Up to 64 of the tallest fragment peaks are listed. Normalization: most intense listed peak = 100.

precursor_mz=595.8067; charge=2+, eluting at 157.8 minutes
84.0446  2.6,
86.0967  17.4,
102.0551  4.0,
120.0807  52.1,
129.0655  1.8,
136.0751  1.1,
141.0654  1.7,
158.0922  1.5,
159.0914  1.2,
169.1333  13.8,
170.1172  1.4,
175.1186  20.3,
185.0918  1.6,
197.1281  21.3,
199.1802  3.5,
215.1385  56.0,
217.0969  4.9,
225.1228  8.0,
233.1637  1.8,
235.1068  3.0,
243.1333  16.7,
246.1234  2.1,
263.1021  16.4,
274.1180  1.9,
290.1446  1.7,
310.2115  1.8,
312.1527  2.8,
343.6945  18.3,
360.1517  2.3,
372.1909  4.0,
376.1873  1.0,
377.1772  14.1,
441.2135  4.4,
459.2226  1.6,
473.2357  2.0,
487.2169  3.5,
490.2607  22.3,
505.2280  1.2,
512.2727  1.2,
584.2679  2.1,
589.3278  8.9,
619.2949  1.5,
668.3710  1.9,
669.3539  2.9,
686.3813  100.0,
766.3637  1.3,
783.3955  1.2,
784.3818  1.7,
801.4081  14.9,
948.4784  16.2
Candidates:
  ELFDPVISDR (confidence 0.99)
Formula: C53H83N13O18 | Error: +0.8 ppm | Explained intensity: 94% | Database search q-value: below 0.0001 | Species: Danio rerio | Precursor neutral mass: 1189.599 Da | Order not fixed by the main ion series: E1-L2
Assignments: E-H2O immonium at 84.0446, L/I immonium at 86.0967, a1 at 102.0551, F immonium at 120.0807, y1-NH3 at 158.0922, int PV-CO at 169.1333, y1 at 175.1186, int PV at 197.1281, a2 at 215.1385, b2-H2O at 225.1228, int FD-CO at 235.1068, b2 at 243.1333, int FD at 263.1021, y2 at 290.1446, int PVI at 310.2115, int DPV at 312.1527, y6^2 at 343.6945, y3-NH3 at 360.1517, b3-H2O at 372.1909, int LFD at 376.1873, y3 at 377.1772, int FDPV at 459.2226, y4-NH3 at 473.2357, b4-H2O at 487.2169, y4 at 490.2607, b4 at 505.2280, int PVISD at 512.2727, b5-H2O at 584.2679, y5 at 589.3278, y6-H2O at 668.3710, y6-NH3 at 669.3539, y6 at 686.3813, y7-H2O at 783.3955, y7-NH3 at 784.3818, y7 at 801.4081, y8 at 948.4784

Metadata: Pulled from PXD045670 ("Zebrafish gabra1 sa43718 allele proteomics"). The sample comes from Danio rerio. Recorded for this sample: material: whole brain homogenate. Protein digestion was performed with trypsin. MS/MS acquired on Q Exactive.